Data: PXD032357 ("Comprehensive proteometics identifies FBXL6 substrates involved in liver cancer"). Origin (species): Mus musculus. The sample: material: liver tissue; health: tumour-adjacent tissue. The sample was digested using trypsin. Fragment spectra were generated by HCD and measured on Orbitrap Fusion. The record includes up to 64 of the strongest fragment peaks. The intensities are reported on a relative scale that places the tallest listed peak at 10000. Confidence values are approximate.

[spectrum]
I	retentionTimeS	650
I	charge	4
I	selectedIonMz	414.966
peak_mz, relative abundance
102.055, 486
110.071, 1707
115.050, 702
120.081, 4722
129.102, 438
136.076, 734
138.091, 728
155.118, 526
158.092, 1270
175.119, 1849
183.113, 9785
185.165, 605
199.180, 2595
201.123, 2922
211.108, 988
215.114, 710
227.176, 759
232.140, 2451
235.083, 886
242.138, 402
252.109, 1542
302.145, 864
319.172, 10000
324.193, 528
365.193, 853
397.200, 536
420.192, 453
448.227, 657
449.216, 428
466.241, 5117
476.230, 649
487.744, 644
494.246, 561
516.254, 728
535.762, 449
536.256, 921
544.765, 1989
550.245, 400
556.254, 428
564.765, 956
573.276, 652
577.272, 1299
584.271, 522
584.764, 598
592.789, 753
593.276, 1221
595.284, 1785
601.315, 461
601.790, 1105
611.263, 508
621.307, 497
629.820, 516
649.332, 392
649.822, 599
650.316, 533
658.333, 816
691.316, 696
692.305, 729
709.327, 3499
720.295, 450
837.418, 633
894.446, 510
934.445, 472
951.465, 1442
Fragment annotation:
ion	m/z
y(1)	175.12
y(2)	232.14
y(3)	319.17
y(4)	466.24
y(5)	595.28
y(6)	709.33
y(7)	951.47
y(8)++	544.77
y(9)++	601.79
y(10)++	658.33
y(1)-NH3	158.09
y(2)-NH3	215.11
y(3)-NH3	302.15
y(4)-H2O	448.23
y(4)-NH3	449.22
y(5)-H2O	577.27
y(6)-H2O	691.32
y(6)-NH3	692.31
y(7)-NH3	934.45
y(8)-H2O++	535.76
y(8)-NH3++	536.26
y(9)-NH3++	593.28
y(10)-NH3++	649.82
b(2)-H2O	211.11
b(3)-H2O	324.19
a(1)	102.06
a(2)	201.12
internal-LL-CO	199.18
internal-LL	227.18
internal-NH	252.11
internal-LNH	365.19
internal-NHK(gg)	494.25
imm. H	110.07
imm. F	120.08
Putative peptide: EVLLNHK(gg)NEFSGR
Estimated confidence: 99%
Modified residues: a diglycine remnant of ubiquitin on K7
Elemental formula: C71H113N23O23
Calculated mass: 1655.8380 Da
Explained intensity: 69%
Backbone bonds with an ion: 10 of 12
From protein: Cytochrome P450 2E1 (Cyp2e1, Q05421)
Protein positions: 88-100
Protein's organism: Mus musculus
Residues whose order the peaks leave open: E1-L3